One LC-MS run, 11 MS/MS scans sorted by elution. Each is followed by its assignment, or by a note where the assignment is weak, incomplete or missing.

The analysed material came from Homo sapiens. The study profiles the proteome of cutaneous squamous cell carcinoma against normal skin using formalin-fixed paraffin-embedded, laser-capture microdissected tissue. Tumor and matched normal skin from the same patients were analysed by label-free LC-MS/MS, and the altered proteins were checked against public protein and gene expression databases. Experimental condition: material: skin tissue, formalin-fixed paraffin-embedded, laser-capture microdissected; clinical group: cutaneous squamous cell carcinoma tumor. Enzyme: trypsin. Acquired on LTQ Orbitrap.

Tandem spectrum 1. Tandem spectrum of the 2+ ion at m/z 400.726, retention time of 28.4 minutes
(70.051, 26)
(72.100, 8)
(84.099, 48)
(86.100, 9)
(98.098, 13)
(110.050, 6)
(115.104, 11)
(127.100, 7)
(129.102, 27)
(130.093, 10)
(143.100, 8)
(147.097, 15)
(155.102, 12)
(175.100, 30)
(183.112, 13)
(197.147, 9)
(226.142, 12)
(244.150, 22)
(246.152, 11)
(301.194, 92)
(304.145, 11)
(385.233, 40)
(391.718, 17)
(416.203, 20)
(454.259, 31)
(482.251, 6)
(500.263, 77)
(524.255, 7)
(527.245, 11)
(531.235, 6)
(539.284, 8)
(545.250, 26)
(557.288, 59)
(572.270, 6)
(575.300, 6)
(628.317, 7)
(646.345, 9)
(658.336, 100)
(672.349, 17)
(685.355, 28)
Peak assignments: y1-H2O at 129.102; prec-H2O(2+) at 391.718; b4-H2O at 482.251; b4 at 500.263; y5-H2O at 527.245; b5-H2O at 539.284; y5 at 545.250; b5 at 557.288; y6 at 658.336
Top hit: K[+14.0157]LEDGPK, 90%
Modified residues: methylation on K1
Precursor neutral mass: 799.437 Da
Order not fixed by the main ion series: E3-D4, P6-K7

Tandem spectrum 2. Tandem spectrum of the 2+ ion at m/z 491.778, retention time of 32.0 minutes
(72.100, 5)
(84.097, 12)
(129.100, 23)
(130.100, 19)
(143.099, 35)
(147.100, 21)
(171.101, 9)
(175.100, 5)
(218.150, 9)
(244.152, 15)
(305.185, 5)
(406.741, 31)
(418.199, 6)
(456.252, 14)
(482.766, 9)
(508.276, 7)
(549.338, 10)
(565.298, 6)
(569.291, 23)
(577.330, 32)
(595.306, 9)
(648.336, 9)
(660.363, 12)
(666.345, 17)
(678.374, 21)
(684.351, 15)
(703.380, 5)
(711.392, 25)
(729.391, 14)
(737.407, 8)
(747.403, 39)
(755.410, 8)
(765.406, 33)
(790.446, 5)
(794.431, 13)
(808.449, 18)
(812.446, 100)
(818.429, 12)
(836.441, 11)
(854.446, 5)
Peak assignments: y1-H2O at 129.100; y2 at 218.150; y3 at 305.185; y8(2+) at 456.252; prec-H2O(2+) at 482.766; int TK[+14.0157]YT at 508.276; a5 at 549.338; y5 at 569.291; b5 at 577.330; b6-H2O at 660.363; b6 at 678.374; y6 at 711.392; b7-H2O at 747.403; b7 at 765.406; y7-H2O at 794.431; a8 at 808.449; y7 at 812.446; b8-H2O at 818.429; b8 at 836.441
Top hit: AVTK[+14.0157]YTSAK, 90%
Modified residues: methylation on K4
Precursor neutral mass: 981.541 Da
Order not fixed by the main ion series: none

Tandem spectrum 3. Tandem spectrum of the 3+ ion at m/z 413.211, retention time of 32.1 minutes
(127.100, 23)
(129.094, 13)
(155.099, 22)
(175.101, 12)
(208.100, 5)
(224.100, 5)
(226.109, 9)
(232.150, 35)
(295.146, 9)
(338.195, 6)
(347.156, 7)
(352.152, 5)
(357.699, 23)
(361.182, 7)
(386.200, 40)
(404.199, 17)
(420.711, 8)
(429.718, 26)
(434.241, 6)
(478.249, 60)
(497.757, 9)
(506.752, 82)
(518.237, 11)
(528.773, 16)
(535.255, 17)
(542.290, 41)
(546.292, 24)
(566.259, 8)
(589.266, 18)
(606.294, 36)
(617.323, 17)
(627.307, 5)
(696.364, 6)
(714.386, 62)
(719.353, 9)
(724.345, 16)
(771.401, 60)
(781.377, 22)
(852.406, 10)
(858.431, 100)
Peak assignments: no assignments
Top hit: no reliable match
Precursor neutral mass: 1236.611 Da

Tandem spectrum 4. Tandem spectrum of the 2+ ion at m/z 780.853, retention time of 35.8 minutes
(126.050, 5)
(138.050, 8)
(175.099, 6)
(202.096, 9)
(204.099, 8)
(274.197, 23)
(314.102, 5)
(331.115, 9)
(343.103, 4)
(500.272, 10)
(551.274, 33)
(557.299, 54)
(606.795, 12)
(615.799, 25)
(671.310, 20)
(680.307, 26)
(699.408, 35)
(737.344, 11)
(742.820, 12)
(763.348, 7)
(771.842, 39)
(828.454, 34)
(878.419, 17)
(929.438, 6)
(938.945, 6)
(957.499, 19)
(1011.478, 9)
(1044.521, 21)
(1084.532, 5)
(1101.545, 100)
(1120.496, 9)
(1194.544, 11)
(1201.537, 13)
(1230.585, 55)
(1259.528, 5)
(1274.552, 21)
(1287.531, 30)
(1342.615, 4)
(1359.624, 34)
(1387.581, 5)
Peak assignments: b3-NH3 at 314.102; y4 at 500.272; y10(2+) at 551.274; y5 at 557.299; y11-H2O(2+) at 606.795; y11(2+) at 615.799; y12-H2O(2+) at 671.310; y12(2+) at 680.307; y6 at 699.408; y13(2+) at 737.344; prec-H2O(2+) at 771.842; y7 at 828.454; y8 at 957.499; y9 at 1044.521; y10-NH3 at 1084.532; y10 at 1101.545; y11 at 1230.585; a12 at 1259.528; b12 at 1287.531; y12-NH3 at 1342.615; y12 at 1359.624
Top hit: SNEEGSEEK[+14.0157]GPEVR, 90%
Modified residues: methylation on K9
Precursor neutral mass: 1559.691 Da
Order not fixed by the main ion series: P11-E12, V13-R14

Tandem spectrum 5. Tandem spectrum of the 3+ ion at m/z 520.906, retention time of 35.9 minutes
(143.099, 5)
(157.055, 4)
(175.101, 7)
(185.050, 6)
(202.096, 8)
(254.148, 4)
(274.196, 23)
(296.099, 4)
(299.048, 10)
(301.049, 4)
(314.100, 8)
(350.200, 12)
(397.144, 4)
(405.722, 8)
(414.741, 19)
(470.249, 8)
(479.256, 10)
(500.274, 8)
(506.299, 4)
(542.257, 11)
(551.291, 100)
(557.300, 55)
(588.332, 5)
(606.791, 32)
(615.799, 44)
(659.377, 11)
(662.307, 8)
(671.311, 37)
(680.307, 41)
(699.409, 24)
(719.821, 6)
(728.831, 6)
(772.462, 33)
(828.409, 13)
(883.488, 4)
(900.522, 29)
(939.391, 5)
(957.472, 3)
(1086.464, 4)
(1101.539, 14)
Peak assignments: b3-NH3 at 314.100; y7-H2O(2+) at 405.722; y8-H2O(2+) at 470.249; y8(2+) at 479.256; y4 at 500.274; y10(2+) at 551.291; y5 at 557.300; y11-H2O(2+) at 606.791; y11(2+) at 615.799; y12-H2O(2+) at 671.311; y12(2+) at 680.307; y6 at 699.409; y13-NH3(2+) at 728.831; y10 at 1101.539
Top hit: SNEEGSEEK[+14.0157]GPEVR, 40%
Precursor neutral mass: 1559.696 Da

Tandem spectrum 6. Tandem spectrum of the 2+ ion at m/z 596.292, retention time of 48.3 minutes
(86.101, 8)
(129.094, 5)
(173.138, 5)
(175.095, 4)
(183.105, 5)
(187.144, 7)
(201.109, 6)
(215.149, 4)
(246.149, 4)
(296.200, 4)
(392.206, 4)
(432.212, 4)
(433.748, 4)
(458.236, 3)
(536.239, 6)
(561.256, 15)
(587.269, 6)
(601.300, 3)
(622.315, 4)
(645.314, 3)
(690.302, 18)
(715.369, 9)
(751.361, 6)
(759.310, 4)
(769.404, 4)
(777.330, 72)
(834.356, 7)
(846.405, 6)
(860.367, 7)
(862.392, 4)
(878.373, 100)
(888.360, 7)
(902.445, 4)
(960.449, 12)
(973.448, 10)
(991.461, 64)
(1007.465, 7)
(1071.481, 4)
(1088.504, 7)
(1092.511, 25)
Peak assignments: y2 at 246.149; b3-H2O at 296.200; y3 at 432.212; y4 at 561.256; y5 at 690.302; y6-H2O at 759.310; y6 at 777.330; y7-H2O at 860.367; y7 at 878.373; y8-H2O at 973.448; y8 at 991.461; y9 at 1092.511
Top hit: VTLTSEEE[+57.0215]AR, 60% or VTLTSEE[+57.0215]EAR, 10%
Localization is not certain.
Precursor neutral mass: 1190.569 Da

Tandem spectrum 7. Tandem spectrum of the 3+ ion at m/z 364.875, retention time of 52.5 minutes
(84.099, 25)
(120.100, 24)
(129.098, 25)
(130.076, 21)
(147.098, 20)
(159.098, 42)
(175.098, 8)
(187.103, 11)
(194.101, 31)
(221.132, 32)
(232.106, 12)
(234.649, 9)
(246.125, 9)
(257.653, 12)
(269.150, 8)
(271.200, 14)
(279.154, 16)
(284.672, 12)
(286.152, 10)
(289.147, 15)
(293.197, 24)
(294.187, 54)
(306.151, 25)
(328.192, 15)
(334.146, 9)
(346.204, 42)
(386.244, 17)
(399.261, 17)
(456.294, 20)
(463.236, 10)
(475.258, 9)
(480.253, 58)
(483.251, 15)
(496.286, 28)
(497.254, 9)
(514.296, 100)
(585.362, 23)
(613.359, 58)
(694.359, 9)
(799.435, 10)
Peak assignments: b5(2+) at 257.653; y2 at 294.187; y3-NH3 at 463.236; y3 at 480.253; b5-H2O at 496.286; b5 at 514.296; b6 at 613.359; y5 at 694.359; b7 at 799.435
Top hit: KK[+14.0157]GADVWFK, 60% or K[+14.0157]KGADVWFK, 25%
Localization is not certain.
Precursor neutral mass: 1091.603 Da

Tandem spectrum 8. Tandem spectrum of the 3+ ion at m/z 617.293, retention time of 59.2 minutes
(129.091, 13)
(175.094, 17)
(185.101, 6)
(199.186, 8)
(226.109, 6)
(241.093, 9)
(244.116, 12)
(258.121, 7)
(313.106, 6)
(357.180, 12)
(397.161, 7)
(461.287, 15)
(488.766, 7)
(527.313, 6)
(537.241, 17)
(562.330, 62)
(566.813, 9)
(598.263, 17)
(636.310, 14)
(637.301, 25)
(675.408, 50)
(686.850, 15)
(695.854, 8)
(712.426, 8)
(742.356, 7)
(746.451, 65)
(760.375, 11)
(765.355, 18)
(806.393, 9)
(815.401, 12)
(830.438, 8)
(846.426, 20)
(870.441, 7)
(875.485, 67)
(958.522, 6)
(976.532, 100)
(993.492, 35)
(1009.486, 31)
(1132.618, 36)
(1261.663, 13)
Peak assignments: y9(2+) at 488.766; y5 at 562.330; y10(2+) at 566.813; y6 at 675.408; y12-H2O(2+) at 686.850; y12(2+) at 695.854; y7 at 746.451; y13(2+) at 760.375; y14-H2O(2+) at 815.401; y8 at 875.485; y9-H2O at 958.522; y9 at 976.532; y10 at 1132.618; y11 at 1261.663
Top hit: DSQEEEK[+27.9949]TEALTSAKR, 90%
Modified residues: formylation on K7
Precursor neutral mass: 1848.857 Da
Order not fixed by the main ion series: D1-Q3, T12-R16

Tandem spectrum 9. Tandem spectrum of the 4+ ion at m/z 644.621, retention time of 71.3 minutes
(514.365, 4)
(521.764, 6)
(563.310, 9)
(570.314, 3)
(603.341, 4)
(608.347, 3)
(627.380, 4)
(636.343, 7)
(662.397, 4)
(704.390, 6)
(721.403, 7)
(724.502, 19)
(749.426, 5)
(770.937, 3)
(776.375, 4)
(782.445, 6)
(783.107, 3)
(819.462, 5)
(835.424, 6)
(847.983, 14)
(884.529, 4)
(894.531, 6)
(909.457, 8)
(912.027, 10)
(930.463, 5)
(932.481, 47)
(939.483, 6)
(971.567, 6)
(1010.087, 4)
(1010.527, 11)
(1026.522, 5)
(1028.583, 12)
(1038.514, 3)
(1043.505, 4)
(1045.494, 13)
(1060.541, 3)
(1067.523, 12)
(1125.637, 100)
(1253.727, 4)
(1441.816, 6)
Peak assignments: y4 at 514.365; y17(3+) at 608.347; y11(2+) at 627.380; b6-NH3 at 636.343; y13(2+) at 721.403; y6 at 724.502; y14(2+) at 770.937; y22(3+) at 783.107; y15(2+) at 819.462; y16(2+) at 847.983; y7 at 884.529; y17(2+) at 912.027; y8 at 971.567; y19(2+) at 1010.087; y9 at 1028.583; y10 at 1125.637; y11 at 1253.727; y13 at 1441.816
Top hit: VKAQEPVKGPVSTKPGSC[+57.0215]PIILIR as its M+1 isotope, 99%
Modified residues: carbamidomethylation on C18
Precursor neutral mass: 2574.455 Da (M+1 peak)
Order not fixed by the main ion series: V1-K2, A3-E5, P6-V7, S12-T13, P19-I20, I21-R24

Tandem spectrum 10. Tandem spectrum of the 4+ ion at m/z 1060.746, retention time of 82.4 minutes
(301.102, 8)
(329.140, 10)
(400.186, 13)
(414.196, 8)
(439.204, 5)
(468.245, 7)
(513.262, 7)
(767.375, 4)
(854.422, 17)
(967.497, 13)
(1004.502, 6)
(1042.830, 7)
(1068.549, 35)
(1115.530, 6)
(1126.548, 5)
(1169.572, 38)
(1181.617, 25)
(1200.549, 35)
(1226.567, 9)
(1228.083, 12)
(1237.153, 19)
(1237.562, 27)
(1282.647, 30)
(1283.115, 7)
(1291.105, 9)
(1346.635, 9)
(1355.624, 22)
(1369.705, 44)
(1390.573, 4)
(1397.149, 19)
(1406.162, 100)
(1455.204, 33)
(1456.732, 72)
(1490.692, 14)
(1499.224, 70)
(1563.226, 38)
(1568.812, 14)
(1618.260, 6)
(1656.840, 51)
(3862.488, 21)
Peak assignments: b3 at 329.140; b4 at 400.186; int DNAL at 414.196; b5 at 513.262; b8-H2O at 767.375; y7 at 854.422; y8 at 967.497; y18(2+) at 1004.502; y28(3+) at 1042.830; y9 at 1068.549; y21(2+) at 1169.572; y10 at 1181.617; y33(3+) at 1200.549; y23(2+) at 1291.105; y24-H2O(2+) at 1346.635; y24(2+) at 1355.624; y12 at 1369.705; y25-H2O(2+) at 1397.149; y25(2+) at 1406.162; y13 at 1456.732; y27-NH3(2+) at 1490.692; y27(2+) at 1499.224; y15 at 1656.840
Top hit: VDNALQSGNSQESVTEQDSKDSTYSLSSTLTLSK[+14.0157]ADYEK, 30%
Precursor neutral mass: 4238.955 Da

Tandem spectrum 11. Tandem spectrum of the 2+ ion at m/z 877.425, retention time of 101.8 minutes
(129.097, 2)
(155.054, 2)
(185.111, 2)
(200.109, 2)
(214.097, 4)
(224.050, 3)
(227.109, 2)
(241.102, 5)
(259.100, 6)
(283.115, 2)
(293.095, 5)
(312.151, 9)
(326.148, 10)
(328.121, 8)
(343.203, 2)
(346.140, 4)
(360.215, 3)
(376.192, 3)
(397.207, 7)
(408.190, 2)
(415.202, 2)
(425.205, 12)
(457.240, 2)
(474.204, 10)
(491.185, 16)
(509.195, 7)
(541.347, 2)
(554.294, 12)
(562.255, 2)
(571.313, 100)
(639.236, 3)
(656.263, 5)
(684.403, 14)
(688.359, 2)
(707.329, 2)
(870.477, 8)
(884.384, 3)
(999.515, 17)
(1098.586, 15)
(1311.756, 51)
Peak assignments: b2 at 259.100; b3-H2O at 328.121; y3-NH3 at 343.203; b3 at 346.140; y3 at 360.215; y4-NH3 at 457.240; b4-H2O at 491.185; b4 at 509.195; y5-NH3 at 554.294; y5 at 571.313; b5-NH3 at 639.236; b5 at 656.263; y6 at 684.403; y7 at 870.477; b7 at 884.384; y8 at 999.515; y9 at 1098.586
Top hit: [+57.0215]-NSSYFVEWIPNNVK, 75%
Precursor neutral mass: 1752.835 Da